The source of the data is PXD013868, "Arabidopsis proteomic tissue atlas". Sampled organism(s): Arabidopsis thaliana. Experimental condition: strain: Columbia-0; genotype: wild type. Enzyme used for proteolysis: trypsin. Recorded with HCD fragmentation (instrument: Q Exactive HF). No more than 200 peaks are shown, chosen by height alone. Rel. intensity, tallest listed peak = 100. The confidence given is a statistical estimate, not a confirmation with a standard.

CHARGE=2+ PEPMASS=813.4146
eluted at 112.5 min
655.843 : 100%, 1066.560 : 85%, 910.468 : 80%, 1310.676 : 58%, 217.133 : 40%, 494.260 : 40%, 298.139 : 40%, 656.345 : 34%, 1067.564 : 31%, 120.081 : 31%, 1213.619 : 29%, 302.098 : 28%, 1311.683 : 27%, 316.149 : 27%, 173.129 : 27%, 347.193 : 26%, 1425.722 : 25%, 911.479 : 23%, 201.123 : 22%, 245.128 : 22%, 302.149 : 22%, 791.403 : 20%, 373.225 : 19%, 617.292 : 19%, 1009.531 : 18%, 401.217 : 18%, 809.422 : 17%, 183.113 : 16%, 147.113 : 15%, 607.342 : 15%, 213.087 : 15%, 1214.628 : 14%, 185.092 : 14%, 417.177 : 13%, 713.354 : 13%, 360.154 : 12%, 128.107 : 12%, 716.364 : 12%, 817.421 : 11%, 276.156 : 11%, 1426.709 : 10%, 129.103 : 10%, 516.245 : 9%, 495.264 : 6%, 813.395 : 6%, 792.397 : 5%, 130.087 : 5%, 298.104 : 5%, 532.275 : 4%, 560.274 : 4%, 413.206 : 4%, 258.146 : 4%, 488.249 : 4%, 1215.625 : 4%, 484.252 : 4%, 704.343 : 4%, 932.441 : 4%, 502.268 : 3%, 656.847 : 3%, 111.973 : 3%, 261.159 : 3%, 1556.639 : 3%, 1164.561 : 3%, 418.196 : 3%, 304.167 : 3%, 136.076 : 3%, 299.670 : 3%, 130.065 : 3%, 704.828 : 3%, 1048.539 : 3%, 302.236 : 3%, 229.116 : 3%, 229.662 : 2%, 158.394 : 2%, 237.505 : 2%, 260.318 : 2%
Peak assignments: 147.113 y1, 276.156 y2, 347.193 y3, 494.260 y4, 607.342 y5, 809.422 y6, 910.468 y7, 1009.531 y8, 1066.560 y9, 1213.619 y10, 1310.676 y11, 655.843 y11++, 1425.722 y12, 713.354 y12++, 201.123 b2, 316.149 b3, 413.206 b4, 560.274 b5, 617.292 b6, 716.364 b7, 817.421 b8, 129.103 y1-H2O, 130.087 y1-NH3, 258.146 y2-H2O, 791.403 y6-H2O, 1048.539 y9-H2O, 704.343 y12-H2O++, 183.113 b2-H2O, 298.139 b3-H2O, 173.129 a2, 532.275 a5, 185.092 internal DP-CO, 213.087 internal DP, 217.133 internal PF-CO, 245.128 internal PF, 261.159 internal IF, 302.149 internal PFG, 304.167 internal FGV, 360.154 internal DPF, 401.217 internal PFGV, 417.177 internal DPFG, 502.268 internal PFGVT, 120.081 imm. F, 495.264 y4 M+1, 656.345 y11++ M+1, 656.847 y11++ M+2, 911.479 y7 M+1, 1067.564 y9 M+1, 1214.628 y10 M+1, 1215.625 y10 M+2, 1311.683 y11 M+1
Sequence: VTDPFGVTW[Oxidation]IFAEK 90%
Modified residues: oxidation on W9 | Calculated monoisotopic mass: 1624.8137 Da | Precursor error: +0.6 ppm | Bonds covered: 12 of 13 | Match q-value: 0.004